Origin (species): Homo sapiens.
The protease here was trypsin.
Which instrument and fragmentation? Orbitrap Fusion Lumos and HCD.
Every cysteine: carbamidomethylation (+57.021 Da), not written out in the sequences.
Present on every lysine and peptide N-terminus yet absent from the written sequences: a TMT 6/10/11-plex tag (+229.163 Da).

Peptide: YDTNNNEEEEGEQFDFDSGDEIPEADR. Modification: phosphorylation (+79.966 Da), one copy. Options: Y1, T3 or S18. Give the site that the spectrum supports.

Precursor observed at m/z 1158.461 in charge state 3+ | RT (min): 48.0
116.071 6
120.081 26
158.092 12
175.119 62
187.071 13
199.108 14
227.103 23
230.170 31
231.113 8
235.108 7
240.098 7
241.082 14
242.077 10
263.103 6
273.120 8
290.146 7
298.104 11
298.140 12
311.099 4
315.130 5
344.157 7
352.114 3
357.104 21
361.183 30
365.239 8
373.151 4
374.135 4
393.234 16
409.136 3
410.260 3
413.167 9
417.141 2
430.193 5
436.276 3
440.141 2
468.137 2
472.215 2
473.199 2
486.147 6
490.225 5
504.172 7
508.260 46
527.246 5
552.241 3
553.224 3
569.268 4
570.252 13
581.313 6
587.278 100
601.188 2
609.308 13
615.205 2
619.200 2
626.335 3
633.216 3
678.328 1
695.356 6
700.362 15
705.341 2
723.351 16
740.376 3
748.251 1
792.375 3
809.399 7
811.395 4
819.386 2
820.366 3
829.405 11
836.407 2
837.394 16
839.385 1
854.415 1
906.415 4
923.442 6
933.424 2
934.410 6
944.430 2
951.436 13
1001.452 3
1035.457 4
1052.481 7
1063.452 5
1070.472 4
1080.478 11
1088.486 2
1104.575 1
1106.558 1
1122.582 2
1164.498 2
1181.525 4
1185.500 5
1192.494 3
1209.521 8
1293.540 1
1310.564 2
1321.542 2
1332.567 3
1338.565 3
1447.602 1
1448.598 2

With the modification on S18 there is a fit to b3 at 609.308, b4 at 723.351 and b5 at 837.394; with it on T3 there is not. Modification at S18 explains b1 at 393.234, b2 at 508.260 and b4 at 723.351; modification at Y1 does not. The site is S18, that is, YDTNNNEEEEGEQFDFDS[Phospho]GDEIPEADR.

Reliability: firm
Peak identities:
120.081,immonium F
158.092,y1-NH3
175.119,y1
187.071,internal EG
199.108,internal PE-CO
227.103,internal PE
230.170,intact tag
235.108,internal FD-CO
263.103,internal FD
273.120,y2-NH3
290.146,y2
298.140,internal PEA
315.130,internal GEQ
344.157,y3-NH3
361.183,y3
365.239,a1
393.234,b1
413.167,internal PEAD
472.215,y4-H2O
473.199,y4-NH3
490.225,y4
508.260,b2
569.268,y5-H2O
570.252,y5-NH3
581.313,a3
587.278,y5
609.308,b3
695.356,a4
700.362,y6
705.341,b4-H2O
723.351,b4
809.399,a5
811.395,y7-H2O
819.386,b5-H2O
820.366,b5-NH3
829.405,y7
837.394,b5
923.442,a6
933.424,b6-H2O
934.410,b6-NH3
944.430,y8
951.436,b6
1001.452,y9
1052.481,a7
1063.452,b7-NH3
1070.472,y10-H3PO4
1080.478,b7
1181.525,a8
1185.500,y11-H3PO4
1192.494,b8-NH3
1209.521,b8
1310.564,a9
1321.542,b9-NH3
1332.567,y12-H3PO4
1338.565,b9
1447.602,y13-H3PO4
1448.598,y13-H3PO4 iso1